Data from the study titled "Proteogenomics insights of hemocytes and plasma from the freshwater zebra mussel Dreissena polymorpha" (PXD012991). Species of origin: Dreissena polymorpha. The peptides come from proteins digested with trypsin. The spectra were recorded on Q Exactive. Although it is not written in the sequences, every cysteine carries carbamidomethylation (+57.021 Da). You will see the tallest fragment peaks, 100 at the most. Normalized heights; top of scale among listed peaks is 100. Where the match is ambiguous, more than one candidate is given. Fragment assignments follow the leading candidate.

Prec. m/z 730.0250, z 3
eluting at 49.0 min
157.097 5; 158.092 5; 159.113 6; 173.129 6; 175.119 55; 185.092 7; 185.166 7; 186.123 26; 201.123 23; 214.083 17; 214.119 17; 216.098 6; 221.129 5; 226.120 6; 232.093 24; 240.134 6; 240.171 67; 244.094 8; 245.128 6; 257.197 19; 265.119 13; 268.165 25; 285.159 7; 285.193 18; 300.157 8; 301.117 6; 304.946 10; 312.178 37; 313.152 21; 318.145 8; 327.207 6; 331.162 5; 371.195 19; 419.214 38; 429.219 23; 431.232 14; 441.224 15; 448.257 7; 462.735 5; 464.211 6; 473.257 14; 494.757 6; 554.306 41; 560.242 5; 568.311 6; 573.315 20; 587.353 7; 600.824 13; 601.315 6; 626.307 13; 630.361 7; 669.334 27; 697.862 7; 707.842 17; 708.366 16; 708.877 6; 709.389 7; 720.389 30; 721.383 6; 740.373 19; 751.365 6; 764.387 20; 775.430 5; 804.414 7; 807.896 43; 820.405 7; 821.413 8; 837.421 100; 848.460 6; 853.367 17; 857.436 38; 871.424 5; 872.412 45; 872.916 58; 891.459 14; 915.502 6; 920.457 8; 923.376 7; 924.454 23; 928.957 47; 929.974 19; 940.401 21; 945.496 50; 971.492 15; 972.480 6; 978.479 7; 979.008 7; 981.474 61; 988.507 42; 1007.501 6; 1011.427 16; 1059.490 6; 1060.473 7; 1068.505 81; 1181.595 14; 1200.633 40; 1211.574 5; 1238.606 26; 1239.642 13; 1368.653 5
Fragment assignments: y(1)-NH3 (158.092), y(1) (175.119), int. SGS-H2O (214.083), int. SGS (232.093), a(2) (257.197), b(2)-NH3 (268.165), b(2) (285.193), int. EGL (300.157), int. NEG (301.117), y(2) (312.178), int. GSPA (313.152), y(7)++ (419.214), b(3)-NH3 (431.232), y(3) (441.224), b(3) (448.257), y(8)++ (462.735), y(4) (554.306), y(5) (669.334), y(6) (740.373), b(15)-H2O++ (751.365), y(7)-NH3 (820.405), b(7) (821.413), y(7) (837.421), y(8) (924.454), y(9) (981.474), y(10) (1068.505), y(11) (1181.595), y(12) (1238.606)
Peptide: [+43.0058]-KLYTSANEGLSGSPADLEHR, 45%; or K[+43.0058]LYTSANEGLSGSPADLEHR, 45%
Precursor neutral mass: 2187.053 Da